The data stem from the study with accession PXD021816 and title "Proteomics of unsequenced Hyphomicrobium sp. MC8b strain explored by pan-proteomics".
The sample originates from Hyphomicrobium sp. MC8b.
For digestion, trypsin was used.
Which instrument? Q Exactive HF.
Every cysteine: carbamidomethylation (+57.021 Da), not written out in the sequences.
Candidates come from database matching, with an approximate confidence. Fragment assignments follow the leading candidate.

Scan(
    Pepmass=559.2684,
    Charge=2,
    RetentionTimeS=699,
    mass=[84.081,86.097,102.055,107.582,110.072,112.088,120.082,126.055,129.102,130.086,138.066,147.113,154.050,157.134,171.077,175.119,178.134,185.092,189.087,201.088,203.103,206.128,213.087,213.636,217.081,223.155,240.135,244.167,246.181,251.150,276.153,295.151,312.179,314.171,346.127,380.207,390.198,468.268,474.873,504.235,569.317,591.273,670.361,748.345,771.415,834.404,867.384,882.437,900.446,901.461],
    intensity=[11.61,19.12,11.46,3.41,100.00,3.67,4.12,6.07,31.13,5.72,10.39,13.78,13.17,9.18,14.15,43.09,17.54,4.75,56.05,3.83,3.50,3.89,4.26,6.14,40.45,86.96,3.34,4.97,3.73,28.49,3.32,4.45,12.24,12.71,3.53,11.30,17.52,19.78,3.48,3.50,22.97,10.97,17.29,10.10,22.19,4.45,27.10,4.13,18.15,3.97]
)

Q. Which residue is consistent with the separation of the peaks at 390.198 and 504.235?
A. The residue mass of asparagine (N) is 114.043, which matches the gap of 114.037.

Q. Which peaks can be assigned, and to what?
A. 147.113 = y(1), 276.153 = y(2), 390.198 = y(4), 504.235 = y(5), 591.273 = y(6), 867.384 = y(8), 251.150 = b(2), 129.102 = y(1)-H2O, 130.086 = y(1)-NH3, 380.207 = b(3)-H2O, 223.155 = a(2), 189.087 = ES-CO internal, 217.081 = ES internal, 84.081 = K-NH3 immonium, 86.097 = L/I immonium, 102.055 = E immonium, 110.072 = H immonium, 120.082 = F immonium

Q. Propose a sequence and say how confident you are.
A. HIFESNGGEK - confident, 99%

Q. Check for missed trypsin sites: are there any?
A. Zero missed sites.

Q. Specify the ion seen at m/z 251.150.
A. Peak m/z 251.150 -> b(2): the first 2 residues (HI), charge 1+.